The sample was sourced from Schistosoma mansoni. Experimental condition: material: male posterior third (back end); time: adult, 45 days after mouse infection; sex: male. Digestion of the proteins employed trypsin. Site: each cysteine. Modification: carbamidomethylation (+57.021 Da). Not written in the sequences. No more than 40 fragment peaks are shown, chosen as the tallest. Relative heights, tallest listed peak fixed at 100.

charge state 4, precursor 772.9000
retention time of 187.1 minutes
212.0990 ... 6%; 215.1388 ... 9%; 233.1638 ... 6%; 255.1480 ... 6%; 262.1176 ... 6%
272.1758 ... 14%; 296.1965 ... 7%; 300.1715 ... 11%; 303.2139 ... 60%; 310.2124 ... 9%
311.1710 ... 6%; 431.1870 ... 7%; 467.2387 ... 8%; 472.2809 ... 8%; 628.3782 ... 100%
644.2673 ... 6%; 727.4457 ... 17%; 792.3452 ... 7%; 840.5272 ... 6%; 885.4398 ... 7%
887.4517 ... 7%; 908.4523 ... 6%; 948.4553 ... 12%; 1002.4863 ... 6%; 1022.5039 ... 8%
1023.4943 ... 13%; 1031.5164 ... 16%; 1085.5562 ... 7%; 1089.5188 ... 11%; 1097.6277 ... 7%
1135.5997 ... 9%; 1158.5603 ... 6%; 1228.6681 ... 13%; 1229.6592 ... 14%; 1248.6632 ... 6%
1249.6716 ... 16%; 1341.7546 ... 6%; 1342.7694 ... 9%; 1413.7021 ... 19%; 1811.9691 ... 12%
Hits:
* ITNFNSDLADSVVYAHLMEQIVPIDKR (0.90)
Modifications: none
Error: +0.3 ppm
Explained intensity: 53%
Backbone bonds with an ion: 10 of 26
Stretches of unproven order: I1-T2, N3-D7, L8-V12, V13-H16, E19-Q20, P23-D25, K26-R27
Labelled peaks: 215.1388 -> b2, 262.1176 -> internal NF, 303.2139 -> y2, 310.2124 -> internal IVP, 311.1710 -> b3-H2O, 628.3782 -> y5, 727.4457 -> y6, 792.3452 -> b7, 840.5272 -> y7, 1097.6277 -> y9, 1228.6681 -> y10, 1341.7546 -> y11, 1342.7694 -> y11 iso1, 1811.9691 -> y15